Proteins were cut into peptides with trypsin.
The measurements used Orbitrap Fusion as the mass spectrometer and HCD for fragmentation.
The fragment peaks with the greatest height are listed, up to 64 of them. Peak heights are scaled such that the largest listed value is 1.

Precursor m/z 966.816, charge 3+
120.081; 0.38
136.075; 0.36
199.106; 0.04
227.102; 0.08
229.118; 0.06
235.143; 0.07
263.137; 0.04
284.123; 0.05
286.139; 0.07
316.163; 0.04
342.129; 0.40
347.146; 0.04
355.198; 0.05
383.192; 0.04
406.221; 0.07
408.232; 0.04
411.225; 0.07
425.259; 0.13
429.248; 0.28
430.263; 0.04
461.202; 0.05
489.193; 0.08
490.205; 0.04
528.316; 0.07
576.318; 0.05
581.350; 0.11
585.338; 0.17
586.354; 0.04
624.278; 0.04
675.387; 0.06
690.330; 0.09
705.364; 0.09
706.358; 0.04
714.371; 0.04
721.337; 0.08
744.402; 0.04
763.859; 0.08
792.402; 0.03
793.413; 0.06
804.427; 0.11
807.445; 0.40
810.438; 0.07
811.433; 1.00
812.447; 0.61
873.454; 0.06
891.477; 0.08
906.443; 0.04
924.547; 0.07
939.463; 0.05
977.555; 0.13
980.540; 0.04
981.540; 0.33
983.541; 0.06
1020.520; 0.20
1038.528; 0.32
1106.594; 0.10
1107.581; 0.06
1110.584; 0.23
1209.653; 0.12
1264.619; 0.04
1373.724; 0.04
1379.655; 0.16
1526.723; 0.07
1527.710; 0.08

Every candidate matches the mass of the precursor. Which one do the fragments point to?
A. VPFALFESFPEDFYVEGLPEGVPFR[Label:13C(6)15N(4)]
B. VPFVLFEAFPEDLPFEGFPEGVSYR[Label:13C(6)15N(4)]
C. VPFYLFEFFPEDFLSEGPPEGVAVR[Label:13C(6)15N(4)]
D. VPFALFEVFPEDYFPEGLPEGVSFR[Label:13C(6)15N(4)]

It is A, VPFALFESFPEDFYVEGLPEGVPFR[Label:13C(6)15N(4)]. Matched b and y ion counts: 14 for A, 0 for B, 3 for C and 3 for D.

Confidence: high, 99%
Peaks accounted for: 120.081: Imm-F | 136.075: Imm-Y | 199.106: internal-PE-CO | 227.102: internal-PE | 229.118: internal-VE | 235.143: internal-YV-CO | 263.137: internal-YV | 284.123: internal-PEG | 286.139: internal-VEG | 316.163: internal-PFA | 342.129: internal-PED | 383.192: internal-PEGV | 406.221: y7++ | 429.248: y3 | 461.202: internal-ESFP | 528.316: b5 | 576.318: internal-PFALF | 585.338: y5 | 675.387: b6 | 705.364: internal-PFALFE | 793.413: y7-H2O | 804.427: b7 | 811.433: y7 | 873.454: b8-H2O | 981.540: y9 | 1020.520: b9-H2O | 1038.528: b9 | 1110.584: y10 | 1209.653: y11 | 1264.619: b11 | 1379.655: b12 | 1526.723: b13